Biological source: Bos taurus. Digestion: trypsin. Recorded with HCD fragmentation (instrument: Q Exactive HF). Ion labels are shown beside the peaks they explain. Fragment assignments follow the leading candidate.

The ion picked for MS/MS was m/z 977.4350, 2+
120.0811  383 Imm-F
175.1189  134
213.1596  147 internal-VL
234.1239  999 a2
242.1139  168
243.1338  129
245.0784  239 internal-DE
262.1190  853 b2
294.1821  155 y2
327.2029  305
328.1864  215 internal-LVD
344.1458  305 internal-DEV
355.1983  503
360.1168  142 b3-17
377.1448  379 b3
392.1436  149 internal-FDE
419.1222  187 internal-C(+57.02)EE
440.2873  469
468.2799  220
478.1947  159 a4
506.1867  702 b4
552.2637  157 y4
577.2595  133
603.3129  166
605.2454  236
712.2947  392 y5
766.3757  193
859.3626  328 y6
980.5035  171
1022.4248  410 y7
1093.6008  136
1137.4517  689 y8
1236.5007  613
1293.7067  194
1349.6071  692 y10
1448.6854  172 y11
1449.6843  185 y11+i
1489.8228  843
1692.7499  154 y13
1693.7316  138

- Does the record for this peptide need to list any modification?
  Modified: yes (carbamidomethylation on C11).

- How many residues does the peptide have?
  It has 15 residues.

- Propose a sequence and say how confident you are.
  1) NFDEVLVDYFC(+57.02)EEFK [very strong, 99%]

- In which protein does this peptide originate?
  Heat shock 70 kDa protein 4L (HSPA4L, A0A3Q1M7L5), residues 418 to 432.

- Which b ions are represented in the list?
  b2, b3 and b4.